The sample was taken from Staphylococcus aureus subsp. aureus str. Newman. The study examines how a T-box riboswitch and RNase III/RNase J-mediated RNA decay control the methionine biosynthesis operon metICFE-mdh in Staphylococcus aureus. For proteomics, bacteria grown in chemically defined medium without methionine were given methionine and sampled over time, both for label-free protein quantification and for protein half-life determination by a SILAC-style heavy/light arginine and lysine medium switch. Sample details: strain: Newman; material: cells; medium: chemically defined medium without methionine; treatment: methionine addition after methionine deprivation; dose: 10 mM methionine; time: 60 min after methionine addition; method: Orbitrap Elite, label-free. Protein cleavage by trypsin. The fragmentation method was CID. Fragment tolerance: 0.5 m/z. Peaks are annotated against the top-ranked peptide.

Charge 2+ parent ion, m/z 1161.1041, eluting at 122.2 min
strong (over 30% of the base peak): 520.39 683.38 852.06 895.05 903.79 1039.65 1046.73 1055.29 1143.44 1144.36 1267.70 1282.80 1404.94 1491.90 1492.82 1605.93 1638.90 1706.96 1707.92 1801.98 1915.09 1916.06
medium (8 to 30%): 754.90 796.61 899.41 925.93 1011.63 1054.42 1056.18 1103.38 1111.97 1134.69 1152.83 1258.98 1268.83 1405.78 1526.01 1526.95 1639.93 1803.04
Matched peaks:
520.39 y(4)
683.38 y(5)
796.61 y(6)
1039.65 y(8)
1267.70 y(10)
1404.94 y(11)
1491.90 y(12)
1605.93 y(13)
1706.96 y(14)
903.79 y(15) 2+
1011.63 y(17) 2+
1055.29 y(18) 2+
1111.97 y(19) 2+
1282.80 b(12)
1526.01 b(14)
1638.90 b(15)
1801.98 b(16)
1915.09 b(17)
1134.69 y(9)-H2O
899.41 b(9)-H2O
1268.83 y(10) isotope
1405.78 y(11) isotope
1492.82 y(12) isotope
1526.95 b(14) isotope
1639.93 b(15) isotope
1707.92 y(14) isotope
1803.04 b(16) isotope
1916.06 b(17) isotope
Best match: VLSTDVTNSHDINELYLFLK
Probability correct: 99%
Mods: none | Monoisotopic mass: 2320.1951 Da | Mass error: -0.6 ppm | Cleavages seen: 14 of 19 | Protein match: Uncharacterized protein (NWMN_2444, A0A0H3KIY0) | Organism: Staphylococcus aureus | Measured neutral mass: 2320.194 Da